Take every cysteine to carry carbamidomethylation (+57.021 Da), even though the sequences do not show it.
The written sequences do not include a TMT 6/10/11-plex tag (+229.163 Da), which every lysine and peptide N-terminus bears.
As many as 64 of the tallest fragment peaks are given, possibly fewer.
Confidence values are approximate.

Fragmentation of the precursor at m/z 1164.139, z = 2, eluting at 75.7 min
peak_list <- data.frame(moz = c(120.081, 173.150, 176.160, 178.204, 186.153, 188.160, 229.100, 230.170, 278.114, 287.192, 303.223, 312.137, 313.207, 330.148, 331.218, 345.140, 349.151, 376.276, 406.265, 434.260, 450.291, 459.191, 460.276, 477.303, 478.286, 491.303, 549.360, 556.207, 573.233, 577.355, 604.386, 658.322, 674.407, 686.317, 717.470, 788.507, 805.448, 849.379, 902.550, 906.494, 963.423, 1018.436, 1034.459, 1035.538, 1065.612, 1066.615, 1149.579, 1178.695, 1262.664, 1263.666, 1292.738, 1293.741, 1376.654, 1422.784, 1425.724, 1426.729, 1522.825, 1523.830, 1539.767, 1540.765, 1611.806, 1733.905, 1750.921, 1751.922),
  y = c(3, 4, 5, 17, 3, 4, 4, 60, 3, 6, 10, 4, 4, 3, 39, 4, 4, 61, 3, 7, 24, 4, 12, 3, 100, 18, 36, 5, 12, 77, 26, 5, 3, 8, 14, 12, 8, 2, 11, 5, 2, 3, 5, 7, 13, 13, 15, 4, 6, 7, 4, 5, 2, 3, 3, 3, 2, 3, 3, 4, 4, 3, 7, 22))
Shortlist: {"TFVPMTENIYNAIIDK": "99%"}
Formula: C101[13C]8H173N21[15N]2O30S
Backbone bonds with an ion: 15 of 15
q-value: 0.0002
From protein: Long-chain fatty acid transport protein 2 (Slc27a2, O35488)
Position in protein: 601-616
Observed mass: 2326.263 Da
Labelled peaks: imm F 120.08, internal-PM 229.10, tag ion 230.17, internal-YN 278.11, a(1)+ 303.22, internal-PMT-H2O 312.14, internal-PMT 330.15, b(1)+ 331.22, internal-TEN 345.14, internal-YNA 349.15, y(1)+ 376.28, a(2)+ 450.29, internal-PMTE 459.19, b(2)-H2O+ 460.28, b(2)+ 478.29, y(2)+ 491.30, a(3)+ 549.36, internal-PMTEN 573.23, b(3)+ 577.36, y(3)+ 604.39, b(4)+ 674.41, internal-PMTENI 686.32, y(4)+ 717.47, y(5)+ 788.51, b(5)+ 805.45, y(6)+ 902.55, b(6)+ 906.49, b(7)+ 1035.54, y(7)+ 1065.61, y(7)+ 13C 1066.62, b(8)+ 1149.58, y(8)+ 1178.70, b(9)+ 1262.66, b(9)+ 13C 1263.67, y(9)+ 1292.74, y(9)+ 13C 1293.74, b(10)+ 1425.72, b(10)+ 13C 1426.73, y(11)+ 1522.83, y(11)+ 13C 1523.83, b(11)+ 1539.77, b(11)+ 13C 1540.77, y(13)-NH3+ 1733.91, y(13)+ 1750.92

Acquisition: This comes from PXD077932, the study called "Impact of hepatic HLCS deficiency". This sample is of Mus musculus origin. The sample: run type: fraction series; material: liver; genotype: Hlcs floxed; time: 24 h fasted; tmt mix: eGFP-injected control and iCre-injected Hlcs liver knockout; fraction: 11. The protease here was trypsin. Acquired on Orbitrap Fusion Lumos with HCD.